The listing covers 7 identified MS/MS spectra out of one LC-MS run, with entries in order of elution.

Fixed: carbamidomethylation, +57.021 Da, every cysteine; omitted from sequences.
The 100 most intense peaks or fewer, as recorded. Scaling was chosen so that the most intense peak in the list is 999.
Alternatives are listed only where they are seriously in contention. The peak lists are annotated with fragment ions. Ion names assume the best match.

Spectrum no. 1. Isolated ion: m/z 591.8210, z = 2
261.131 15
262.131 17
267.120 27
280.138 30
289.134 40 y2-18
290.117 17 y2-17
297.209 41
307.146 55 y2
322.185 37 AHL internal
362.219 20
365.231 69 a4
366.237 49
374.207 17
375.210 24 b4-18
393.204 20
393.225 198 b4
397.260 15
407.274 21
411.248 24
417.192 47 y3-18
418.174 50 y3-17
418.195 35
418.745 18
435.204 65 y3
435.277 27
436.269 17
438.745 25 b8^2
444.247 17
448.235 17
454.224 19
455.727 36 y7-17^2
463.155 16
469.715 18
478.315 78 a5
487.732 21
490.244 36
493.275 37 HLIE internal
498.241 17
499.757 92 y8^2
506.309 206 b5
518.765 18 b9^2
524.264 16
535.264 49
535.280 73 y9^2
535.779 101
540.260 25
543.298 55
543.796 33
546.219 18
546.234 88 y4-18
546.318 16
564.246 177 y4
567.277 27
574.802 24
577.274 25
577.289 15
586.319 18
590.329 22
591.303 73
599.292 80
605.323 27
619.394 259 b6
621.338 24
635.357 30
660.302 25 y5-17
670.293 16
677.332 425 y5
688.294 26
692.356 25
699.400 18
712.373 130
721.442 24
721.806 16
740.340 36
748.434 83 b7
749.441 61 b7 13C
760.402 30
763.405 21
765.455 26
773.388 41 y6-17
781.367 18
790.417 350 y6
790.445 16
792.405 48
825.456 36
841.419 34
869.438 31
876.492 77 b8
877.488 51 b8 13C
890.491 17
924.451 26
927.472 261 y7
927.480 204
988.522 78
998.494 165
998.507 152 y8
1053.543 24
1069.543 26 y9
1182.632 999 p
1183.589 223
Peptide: LAAHLIEQCK
Posterior probability: 0.99
Could also be: none in contention
Bond coverage: 9 of 9 | Precursor neutral mass: 1181.627 Da

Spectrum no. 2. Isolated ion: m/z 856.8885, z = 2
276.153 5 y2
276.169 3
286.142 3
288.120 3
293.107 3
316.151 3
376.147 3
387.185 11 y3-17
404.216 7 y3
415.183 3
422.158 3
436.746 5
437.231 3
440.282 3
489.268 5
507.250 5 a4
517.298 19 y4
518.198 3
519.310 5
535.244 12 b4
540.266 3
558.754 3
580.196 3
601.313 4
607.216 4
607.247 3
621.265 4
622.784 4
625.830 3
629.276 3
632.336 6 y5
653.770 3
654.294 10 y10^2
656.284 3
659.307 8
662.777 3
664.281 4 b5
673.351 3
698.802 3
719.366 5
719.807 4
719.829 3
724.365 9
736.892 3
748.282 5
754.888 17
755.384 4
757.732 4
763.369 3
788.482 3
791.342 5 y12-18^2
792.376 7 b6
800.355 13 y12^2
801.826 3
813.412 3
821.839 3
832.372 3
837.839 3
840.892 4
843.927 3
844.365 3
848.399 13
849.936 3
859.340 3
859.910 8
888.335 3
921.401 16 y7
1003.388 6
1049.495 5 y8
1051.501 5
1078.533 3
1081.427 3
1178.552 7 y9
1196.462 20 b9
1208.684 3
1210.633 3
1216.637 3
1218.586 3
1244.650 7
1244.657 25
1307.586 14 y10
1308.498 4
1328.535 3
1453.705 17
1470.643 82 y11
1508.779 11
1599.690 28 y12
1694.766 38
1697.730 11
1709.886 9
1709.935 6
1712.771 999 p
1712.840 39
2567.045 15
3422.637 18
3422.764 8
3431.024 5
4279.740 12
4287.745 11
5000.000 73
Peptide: IEYEEKCEDLQEK
Posterior probability: 0.90
Could also be: none in contention
Bond coverage: 10 of 12 | Precursor neutral mass: 1711.762 Da

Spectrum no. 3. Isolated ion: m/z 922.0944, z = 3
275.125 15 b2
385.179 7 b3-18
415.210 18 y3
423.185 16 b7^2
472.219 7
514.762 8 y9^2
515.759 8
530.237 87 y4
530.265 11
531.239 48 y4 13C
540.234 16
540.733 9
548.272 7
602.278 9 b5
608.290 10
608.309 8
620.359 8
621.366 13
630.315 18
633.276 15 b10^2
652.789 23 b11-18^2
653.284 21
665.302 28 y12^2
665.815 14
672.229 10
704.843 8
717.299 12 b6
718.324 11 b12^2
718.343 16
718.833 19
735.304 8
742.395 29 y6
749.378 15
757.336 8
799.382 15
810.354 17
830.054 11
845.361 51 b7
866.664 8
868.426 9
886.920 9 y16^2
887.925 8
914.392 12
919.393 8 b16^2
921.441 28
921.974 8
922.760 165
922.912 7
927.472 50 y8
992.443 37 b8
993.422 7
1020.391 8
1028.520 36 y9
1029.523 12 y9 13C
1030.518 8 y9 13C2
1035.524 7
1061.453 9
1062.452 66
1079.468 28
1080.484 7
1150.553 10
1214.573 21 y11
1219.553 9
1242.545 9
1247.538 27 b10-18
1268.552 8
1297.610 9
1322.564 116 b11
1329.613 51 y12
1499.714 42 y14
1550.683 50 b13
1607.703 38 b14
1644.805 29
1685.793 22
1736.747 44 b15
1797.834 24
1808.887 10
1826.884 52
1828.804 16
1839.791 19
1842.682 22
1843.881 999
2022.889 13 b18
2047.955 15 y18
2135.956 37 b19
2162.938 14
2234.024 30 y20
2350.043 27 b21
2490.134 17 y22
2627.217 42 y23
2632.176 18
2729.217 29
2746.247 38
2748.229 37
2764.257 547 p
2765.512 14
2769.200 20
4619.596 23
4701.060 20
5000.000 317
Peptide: HHQQADQFAW(ox)GIDGETGQLVDMHK
Posterior probability: 0.99
Could also be: none in contention
Bond coverage: 18 of 23 | Precursor neutral mass: 2763.261 Da

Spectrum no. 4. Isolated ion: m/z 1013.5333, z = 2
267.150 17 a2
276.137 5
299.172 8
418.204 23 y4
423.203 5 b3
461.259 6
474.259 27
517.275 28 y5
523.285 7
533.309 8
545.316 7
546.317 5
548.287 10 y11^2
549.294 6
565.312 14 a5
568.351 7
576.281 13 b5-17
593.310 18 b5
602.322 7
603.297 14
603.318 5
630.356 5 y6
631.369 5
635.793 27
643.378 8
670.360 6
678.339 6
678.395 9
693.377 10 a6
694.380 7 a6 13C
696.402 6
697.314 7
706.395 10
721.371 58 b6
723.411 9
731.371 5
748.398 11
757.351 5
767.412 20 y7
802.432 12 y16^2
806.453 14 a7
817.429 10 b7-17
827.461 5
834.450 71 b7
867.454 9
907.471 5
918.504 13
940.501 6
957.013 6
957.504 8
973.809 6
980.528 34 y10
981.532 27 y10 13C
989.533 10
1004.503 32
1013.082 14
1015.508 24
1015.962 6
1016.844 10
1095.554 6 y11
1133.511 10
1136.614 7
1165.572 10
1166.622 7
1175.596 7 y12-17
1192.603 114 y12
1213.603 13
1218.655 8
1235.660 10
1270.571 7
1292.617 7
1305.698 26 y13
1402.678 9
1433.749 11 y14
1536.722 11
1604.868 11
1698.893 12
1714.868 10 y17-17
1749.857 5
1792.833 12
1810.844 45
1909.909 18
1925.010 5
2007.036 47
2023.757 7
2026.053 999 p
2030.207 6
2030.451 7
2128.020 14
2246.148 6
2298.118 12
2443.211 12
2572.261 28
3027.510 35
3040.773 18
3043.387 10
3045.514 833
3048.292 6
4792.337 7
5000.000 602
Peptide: FFQGLQIPDGGVHIVGGER
Posterior probability: 0.90
Could also be: none in contention
Bond coverage: 10 of 18 | Precursor neutral mass: 2025.052 Da

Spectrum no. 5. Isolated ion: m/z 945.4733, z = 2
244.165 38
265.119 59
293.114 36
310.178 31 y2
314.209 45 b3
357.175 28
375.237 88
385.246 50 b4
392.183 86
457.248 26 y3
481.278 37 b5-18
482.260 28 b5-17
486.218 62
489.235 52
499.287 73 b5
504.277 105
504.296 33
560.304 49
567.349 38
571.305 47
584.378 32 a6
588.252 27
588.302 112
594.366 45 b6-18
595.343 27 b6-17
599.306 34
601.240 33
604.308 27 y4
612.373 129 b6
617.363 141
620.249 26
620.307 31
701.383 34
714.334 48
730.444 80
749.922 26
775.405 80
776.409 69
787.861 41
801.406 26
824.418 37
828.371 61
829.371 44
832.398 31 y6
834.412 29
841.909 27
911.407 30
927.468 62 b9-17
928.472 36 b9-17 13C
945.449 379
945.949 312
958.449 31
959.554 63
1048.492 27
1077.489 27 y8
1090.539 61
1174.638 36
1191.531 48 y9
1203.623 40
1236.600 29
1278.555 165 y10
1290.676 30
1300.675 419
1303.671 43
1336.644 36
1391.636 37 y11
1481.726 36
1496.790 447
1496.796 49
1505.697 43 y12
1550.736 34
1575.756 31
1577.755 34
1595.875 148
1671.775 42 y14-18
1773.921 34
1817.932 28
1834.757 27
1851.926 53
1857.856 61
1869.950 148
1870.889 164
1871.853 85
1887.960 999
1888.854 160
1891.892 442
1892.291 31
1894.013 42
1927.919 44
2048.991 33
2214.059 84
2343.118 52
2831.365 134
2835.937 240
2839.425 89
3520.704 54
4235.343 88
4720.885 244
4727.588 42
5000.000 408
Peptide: SLLANISNMNNNFFYK
Posterior probability: 0.90
Could also be: none in contention
Bond coverage: 10 of 15 | Precursor neutral mass: 1888.932 Da
Another precursor seems to contribute: LQDELDNTTQLLESIR, 2+, precursor 944.49. Ions: 357.175 [b3] | 375.237 [y3] | 486.218 [b4] | 504.277 [y4] | 599.306 [b5] | 617.363 [y5] | 714.334 [b6] | 730.444 [y6] | 828.371 [b7] | 959.554 [y8] | 1174.638 [y10]

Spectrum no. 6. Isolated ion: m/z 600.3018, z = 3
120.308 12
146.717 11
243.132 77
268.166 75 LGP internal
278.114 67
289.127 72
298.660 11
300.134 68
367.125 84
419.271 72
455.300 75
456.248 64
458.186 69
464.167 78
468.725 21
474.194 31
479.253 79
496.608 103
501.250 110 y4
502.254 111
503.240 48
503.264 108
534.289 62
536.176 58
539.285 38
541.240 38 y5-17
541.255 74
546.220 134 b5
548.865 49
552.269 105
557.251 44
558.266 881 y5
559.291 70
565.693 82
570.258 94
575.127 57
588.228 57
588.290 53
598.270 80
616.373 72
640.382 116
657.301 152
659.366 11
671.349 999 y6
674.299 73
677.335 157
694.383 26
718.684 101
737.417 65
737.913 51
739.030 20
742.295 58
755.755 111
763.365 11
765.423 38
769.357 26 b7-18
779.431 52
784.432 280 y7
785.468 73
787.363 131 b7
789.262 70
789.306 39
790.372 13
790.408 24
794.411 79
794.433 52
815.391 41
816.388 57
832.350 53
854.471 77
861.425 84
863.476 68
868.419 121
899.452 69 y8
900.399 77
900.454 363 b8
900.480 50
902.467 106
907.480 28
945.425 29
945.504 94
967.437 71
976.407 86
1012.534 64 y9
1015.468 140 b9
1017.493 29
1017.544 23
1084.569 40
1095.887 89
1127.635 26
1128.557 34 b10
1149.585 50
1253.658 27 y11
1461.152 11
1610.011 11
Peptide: AEMDVQLLDLLGPNDR
Posterior probability: 0.90
Could also be: none in contention
Bond coverage: 7 of 15 | Precursor neutral mass: 1797.884 Da

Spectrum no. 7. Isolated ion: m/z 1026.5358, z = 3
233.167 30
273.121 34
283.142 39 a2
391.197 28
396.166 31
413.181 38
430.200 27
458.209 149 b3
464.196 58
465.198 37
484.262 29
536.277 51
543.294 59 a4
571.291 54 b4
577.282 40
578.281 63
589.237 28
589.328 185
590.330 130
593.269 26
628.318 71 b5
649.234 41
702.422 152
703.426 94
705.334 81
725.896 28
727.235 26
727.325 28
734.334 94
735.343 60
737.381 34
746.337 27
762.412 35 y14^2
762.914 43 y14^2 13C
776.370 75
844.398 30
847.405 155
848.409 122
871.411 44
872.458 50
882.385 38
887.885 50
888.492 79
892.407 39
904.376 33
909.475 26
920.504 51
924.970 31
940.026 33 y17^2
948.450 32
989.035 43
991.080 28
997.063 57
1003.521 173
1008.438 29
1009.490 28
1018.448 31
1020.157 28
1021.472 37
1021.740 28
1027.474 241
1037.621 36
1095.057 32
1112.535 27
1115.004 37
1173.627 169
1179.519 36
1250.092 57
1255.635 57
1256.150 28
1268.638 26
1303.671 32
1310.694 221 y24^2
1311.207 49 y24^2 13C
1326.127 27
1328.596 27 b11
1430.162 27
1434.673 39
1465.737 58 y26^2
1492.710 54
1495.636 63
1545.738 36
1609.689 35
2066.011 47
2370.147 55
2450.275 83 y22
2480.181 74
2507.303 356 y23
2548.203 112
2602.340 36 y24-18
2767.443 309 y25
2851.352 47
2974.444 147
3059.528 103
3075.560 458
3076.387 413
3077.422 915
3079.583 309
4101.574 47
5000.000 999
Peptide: FYFIGDDDLLEILGQSTNPTVIQTHLK
Posterior probability: 0.90
Could also be: none in contention
Bond coverage: 8 of 26 | Precursor neutral mass: 3076.586 Da

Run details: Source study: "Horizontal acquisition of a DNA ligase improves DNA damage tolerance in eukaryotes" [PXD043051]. Organism of origin: Adineta vaga. The sample: material: whole animal soluble protein extract. Digestion was done with trypsin. MS instrument: timsTOF Pro.